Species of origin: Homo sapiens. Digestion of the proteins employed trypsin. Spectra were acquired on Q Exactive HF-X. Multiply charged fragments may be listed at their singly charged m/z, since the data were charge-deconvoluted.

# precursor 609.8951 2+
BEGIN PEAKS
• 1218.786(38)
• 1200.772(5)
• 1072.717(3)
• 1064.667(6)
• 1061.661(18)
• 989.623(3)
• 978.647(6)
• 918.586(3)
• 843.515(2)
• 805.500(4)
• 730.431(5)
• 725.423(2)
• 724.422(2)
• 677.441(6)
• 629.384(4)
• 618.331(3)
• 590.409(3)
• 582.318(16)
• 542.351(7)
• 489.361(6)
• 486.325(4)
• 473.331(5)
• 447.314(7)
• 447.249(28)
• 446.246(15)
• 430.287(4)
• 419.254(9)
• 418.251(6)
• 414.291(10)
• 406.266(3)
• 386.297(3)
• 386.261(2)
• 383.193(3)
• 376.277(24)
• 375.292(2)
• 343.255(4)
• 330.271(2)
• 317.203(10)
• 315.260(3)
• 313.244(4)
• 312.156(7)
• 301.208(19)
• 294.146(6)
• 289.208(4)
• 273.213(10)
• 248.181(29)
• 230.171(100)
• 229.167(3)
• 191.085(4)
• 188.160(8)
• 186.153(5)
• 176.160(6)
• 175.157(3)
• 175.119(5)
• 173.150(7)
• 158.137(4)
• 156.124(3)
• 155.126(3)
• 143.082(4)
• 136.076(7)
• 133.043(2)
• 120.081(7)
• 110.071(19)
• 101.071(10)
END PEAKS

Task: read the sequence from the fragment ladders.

The neutral mass calculated from the precursor m/z 609.8951 and charge 2+ is 1217.776 Da.

From the C-terminus, the y series, with water plus one proton (19.018) as its origin:
y1 376.277: +357.259 = K(+229.16)
y2 489.361: +113.084 = L/I
y3 590.409: +101.048 = T
y4 677.441: +87.032 = S
y5 805.500: +128.059 = Q
y6 918.586: +113.086 = L/I
Last y ion to MH+: 300.20 = A with the terminal +229.16

b ions: N-terminus first, starting mass one proton (1.007):
b1 301.208: +300.201 = A with the terminal +229.16
b2 414.291: +113.083 = L/I
b3 542.351: +128.060 = Q
b4 629.384: +87.033 = S
b5 730.431: +101.047 = T
b6 843.515: +113.084 = L/I
Subtract the last b ion from the whole peptide (MH+, less water): 357.26 = K(+229.16)

So the match is [TMT6plex]-ALQSTLK[TMT6plex], and its mass works out to 1217.775 Da. The ladders do not distinguish L from I.

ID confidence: 99%
Marked peaks: {"imm Q": 101.071, "intact tag": 230.171, "a(1)": 273.213, "b(1)": 301.208, "y(1)": 376.277, "a(2)": 386.297, "b(2)": 414.291, "y(2)": 489.361, "b(3)": 542.351, "y(3)": 590.409, "b(4)": 629.384, "y(4)": 677.441, "b(5)": 730.431, "y(5)": 805.500, "b(6)": 843.515, "y(6)": 918.586, "parent": 1218.786}